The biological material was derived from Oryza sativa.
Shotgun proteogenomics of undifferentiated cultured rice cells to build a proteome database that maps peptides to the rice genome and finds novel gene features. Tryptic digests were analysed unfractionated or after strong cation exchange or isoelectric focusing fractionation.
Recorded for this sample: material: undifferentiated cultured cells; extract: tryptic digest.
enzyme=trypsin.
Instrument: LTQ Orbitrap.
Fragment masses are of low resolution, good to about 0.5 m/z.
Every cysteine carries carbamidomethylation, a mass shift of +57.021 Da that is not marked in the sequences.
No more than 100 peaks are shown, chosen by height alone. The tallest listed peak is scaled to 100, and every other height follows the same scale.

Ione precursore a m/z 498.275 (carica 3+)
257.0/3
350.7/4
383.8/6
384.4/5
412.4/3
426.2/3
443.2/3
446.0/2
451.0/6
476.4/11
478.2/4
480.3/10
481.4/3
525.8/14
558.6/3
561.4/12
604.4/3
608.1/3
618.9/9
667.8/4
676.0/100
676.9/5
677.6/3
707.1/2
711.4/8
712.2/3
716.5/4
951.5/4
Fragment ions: b3+ = 257.0, y7++ = 412.4, b5-NH3+ = 426.2, b5+ = 443.2, y9++ = 476.4, y4-H2O+ = 478.2, y10++ = 525.8, y11++ = 561.4, y12++ = 618.9, y13++ = 676.0, y14++ = 711.4, y9+ = 951.5
Ranked matches:
#1 AANDAVGADIVLHVK, probability 0.99
Chemical formula: C65H109N19O21; Monoisotopic mass: 1491.8045 Da; Intensity explained: 72%; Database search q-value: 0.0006; Neutral mass: 1491.803 Da; Order not shown by the fragments: G7-A8, D9-K15